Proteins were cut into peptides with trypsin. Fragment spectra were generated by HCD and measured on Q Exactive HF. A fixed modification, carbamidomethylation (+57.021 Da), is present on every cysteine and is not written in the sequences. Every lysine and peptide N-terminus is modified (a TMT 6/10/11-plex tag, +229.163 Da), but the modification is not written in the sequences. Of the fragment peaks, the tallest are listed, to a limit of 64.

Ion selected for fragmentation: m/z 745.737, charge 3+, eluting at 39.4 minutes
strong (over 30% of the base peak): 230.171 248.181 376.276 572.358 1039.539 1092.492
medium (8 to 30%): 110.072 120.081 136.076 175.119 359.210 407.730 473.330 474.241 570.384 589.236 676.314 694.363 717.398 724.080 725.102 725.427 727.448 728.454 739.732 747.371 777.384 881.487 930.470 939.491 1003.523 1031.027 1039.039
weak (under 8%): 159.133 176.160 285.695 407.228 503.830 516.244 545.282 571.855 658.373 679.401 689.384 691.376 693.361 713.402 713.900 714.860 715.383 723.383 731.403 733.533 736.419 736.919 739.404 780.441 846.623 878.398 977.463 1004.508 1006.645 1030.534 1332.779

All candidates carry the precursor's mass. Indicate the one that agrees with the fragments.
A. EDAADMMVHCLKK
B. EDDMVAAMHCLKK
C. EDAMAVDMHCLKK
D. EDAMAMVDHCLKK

The peptide is EDAMAMVDHCLKK (D).

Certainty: 99%
Ion assignments: 110.072 = imm. H, 230.171 = intact tag, 359.210 = b1, 376.276 = y1, 474.241 = b2, 503.830 = y4++, 545.282 = b3, 572.358 = y5++, 676.314 = b4, 679.401 = y7++, 733.533 = y2, 736.419 = y8-NH3++, 736.919 = y8-NH3++ isotope, 739.732 = prec-H2O+++, 780.441 = y9++, 846.623 = y3, 878.398 = b6, 881.487 = y11++, 930.470 = b12++, 977.463 = b7, 1006.645 = y4, 1092.492 = b8